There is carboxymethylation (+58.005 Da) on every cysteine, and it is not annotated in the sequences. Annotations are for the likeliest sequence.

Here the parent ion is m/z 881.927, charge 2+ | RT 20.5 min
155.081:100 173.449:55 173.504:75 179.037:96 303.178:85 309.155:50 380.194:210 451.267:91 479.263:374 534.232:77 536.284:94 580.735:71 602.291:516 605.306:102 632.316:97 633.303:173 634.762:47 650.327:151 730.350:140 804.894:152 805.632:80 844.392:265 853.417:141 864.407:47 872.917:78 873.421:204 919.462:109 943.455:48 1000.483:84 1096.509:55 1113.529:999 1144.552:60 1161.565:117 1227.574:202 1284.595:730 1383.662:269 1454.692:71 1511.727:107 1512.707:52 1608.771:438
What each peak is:
m/z 1113.529: y12
m/z 1284.595: y14
m/z 602.291: y6
m/z 1608.771: y18
m/z 479.263: b6
m/z 1383.662: y15
m/z 844.392: y9
m/z 380.194: b5
m/z 873.421: prec-NH3²⁺
m/z 1227.574: y13
m/z 633.303: b8-NH3
m/z 804.894: y18²⁺
m/z 650.327: b8
m/z 853.417: y19²⁺
m/z 730.350: y8
m/z 1161.565: b14
m/z 919.462: b11
m/z 1511.727: y17
m/z 155.081: b2
m/z 632.316: b8-H2O
m/z 536.284: b7
m/z 451.267: a6
m/z 303.178: y3
m/z 1000.483: y11
m/z 872.917: prec-H2O²⁺
m/z 1454.692: y16
m/z 1096.509: y12-NH3
m/z 309.155: b4
m/z 943.455: y10
ID: GPPGAVGNP[Oxidation]GVNGAP[Oxidation]GEAGR 75%

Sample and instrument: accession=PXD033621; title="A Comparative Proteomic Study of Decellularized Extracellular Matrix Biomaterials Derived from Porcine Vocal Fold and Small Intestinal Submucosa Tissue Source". The sample comes from Sus scrofa. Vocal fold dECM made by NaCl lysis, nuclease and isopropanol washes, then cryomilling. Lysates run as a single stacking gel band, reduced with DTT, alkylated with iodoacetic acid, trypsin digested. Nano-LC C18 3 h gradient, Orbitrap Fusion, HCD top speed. Peptides were produced with trypsin as the protease. The mass spectrometer used for acquisition was Orbitrap Fusion.